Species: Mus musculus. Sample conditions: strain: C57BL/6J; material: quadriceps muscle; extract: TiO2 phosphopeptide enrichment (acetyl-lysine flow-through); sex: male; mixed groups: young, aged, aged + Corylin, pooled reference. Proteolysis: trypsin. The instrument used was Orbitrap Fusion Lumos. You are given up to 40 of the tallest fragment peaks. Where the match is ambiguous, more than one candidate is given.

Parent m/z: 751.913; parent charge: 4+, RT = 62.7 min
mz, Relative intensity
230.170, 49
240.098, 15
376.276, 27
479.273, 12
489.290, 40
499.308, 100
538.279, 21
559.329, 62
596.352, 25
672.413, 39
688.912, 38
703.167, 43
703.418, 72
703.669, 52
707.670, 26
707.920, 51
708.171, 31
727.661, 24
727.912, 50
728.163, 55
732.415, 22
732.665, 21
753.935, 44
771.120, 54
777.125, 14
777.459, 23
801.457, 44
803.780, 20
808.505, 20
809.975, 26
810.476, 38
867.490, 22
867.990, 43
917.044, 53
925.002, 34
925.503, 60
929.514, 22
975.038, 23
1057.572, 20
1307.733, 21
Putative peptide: (tmt)-TK(succ)LEQQVDDLEGSLEQEK(tmt)K(tmt) (prob. 90%)
Molecular formula: C121[13C]12H221N28[15N]3O46; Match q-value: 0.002
Identified fragments: cleaved tag = 230.170; y1 = 376.276; b2 = 559.329; b3 = 672.413; y8^2 = 688.912; b4 = 801.457; y10^2 = 809.975; y10^2 iso1 = 810.476; y11^2 = 867.490; y11^2 iso1 = 867.990; y12^2 = 925.002; y12^2 iso1 = 925.503; b5 = 929.514; b6 = 1057.572